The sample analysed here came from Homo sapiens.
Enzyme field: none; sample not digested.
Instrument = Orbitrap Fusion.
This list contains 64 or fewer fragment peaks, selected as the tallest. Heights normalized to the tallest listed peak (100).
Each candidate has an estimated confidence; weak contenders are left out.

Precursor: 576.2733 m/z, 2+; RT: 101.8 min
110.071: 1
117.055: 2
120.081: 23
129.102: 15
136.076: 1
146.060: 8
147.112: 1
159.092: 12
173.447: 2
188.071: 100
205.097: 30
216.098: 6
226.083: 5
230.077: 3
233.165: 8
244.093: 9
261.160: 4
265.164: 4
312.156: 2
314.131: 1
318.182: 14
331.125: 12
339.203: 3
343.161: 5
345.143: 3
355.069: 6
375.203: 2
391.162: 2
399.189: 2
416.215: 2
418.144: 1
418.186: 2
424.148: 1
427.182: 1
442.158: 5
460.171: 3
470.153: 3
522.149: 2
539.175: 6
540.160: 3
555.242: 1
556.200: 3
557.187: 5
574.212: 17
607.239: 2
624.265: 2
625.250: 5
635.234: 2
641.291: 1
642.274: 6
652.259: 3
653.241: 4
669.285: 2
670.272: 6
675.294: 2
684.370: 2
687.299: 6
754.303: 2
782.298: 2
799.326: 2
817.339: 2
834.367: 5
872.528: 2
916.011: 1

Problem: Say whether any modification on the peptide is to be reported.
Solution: No, none to report.

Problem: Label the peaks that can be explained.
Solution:
y1 205.097
y2 318.182
b2 244.093
b3 345.143
b5 574.212
b6 687.299
b7 834.367
b2-18 226.083
b4-17 442.158
b5-18 556.200
b5-17 557.187
b6-18 669.285
b6-17 670.272
b7-17 817.339
a2 216.098
int(TND) 331.125
int(NDI) 343.161
int(ETND) 460.171
Imm-F 120.081
Imm-W 159.092

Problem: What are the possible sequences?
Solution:
- NETNDIFLW [99%]

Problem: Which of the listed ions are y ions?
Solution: y1 and y2.

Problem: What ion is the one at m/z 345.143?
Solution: m/z: 345.143 | Ion: b3 | Description: the first 3 residues (NET), charge 1+

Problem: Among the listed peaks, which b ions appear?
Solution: b2, b3, b5, b6 and b7.